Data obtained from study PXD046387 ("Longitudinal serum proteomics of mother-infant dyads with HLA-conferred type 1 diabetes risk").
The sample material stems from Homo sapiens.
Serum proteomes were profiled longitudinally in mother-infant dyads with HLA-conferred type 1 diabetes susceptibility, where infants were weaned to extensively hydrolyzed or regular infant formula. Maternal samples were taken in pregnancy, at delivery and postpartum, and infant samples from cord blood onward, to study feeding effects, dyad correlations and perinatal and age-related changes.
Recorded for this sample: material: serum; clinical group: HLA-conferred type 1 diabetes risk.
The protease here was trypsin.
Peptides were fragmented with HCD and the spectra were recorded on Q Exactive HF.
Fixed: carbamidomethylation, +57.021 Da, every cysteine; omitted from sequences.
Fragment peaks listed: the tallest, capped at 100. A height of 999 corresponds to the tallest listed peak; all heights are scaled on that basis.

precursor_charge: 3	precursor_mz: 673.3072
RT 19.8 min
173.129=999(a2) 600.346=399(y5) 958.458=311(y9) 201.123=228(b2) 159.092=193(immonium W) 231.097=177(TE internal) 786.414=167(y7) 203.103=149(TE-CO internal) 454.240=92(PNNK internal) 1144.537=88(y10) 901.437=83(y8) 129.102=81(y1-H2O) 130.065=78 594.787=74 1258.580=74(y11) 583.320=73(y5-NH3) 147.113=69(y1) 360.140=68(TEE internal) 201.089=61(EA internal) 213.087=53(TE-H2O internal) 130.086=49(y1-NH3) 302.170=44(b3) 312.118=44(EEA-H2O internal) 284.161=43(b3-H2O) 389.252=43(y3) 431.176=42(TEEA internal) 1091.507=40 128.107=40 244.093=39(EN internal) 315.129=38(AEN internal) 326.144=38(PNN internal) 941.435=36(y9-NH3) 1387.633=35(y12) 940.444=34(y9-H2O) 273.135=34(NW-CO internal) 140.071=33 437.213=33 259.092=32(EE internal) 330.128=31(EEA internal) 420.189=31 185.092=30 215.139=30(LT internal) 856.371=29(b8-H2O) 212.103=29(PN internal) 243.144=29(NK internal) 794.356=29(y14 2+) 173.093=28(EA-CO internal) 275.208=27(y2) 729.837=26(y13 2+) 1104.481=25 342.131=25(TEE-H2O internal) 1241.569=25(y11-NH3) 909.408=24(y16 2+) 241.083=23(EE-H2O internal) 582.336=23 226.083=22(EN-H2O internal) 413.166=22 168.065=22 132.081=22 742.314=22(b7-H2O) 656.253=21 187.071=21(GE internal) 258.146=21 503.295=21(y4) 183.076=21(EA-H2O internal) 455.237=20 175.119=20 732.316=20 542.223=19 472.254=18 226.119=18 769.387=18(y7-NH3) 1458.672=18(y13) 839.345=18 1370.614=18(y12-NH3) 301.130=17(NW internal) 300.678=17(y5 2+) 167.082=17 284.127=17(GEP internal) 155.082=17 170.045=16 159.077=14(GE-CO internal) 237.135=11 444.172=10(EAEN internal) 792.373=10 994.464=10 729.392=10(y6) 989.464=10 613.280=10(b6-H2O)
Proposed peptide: SLTEEAENWGDGEPNNKK (confidence 99%)
Modifications: none | Molecular formula: C84H128N24O34 | Explained intensity: 86% | Bond coverage: 16 of 17 | Protein match: L-selectin (SELL, P14151) | Measured neutral mass: 2016.900 Da | Residues whose order the peaks leave open: S1-L2